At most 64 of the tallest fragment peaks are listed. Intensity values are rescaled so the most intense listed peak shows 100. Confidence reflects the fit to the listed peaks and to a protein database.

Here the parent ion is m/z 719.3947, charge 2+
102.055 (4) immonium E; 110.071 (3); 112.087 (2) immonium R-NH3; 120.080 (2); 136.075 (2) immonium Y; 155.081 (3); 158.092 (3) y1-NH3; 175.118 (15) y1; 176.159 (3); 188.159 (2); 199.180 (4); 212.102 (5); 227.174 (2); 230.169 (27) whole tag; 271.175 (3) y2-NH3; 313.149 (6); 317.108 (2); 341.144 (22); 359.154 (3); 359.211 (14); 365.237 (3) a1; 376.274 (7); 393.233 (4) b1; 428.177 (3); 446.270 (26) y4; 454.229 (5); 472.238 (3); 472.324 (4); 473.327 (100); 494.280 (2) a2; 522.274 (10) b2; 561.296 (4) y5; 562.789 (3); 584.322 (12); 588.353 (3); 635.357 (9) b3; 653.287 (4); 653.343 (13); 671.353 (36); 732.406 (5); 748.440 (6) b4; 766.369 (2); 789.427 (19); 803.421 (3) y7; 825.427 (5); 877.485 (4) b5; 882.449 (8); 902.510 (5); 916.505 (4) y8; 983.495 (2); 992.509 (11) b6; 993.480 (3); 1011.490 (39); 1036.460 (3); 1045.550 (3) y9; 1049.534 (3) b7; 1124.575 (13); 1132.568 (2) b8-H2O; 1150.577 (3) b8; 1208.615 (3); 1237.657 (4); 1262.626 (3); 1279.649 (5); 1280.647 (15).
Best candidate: [+229.1629]-YEILEDGTLR
Reliability: 0.99
Elemental formula: C61[13C]4H105N14[15N]O21
Calculated mass: 1436.7714 Da
Precursor error: +2.4 ppm
Matched intensity: 28%
Backbone bonds with an ion: 9 of 9
Source protein: Ig-like domain-containing protein (NEMVEDRAFT_v1g6574, A7T5N3)
Position in protein: 48-57

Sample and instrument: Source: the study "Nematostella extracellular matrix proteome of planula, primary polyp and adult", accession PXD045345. Biological source: Nematostella vectensis. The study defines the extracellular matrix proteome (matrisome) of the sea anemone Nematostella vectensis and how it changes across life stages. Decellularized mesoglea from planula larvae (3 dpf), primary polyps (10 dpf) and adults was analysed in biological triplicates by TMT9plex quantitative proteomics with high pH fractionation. Recorded for this sample: material: decellularized mesoglea (extracellular matrix). Proteins were digested with trypsin. Instrument | Q Exactive.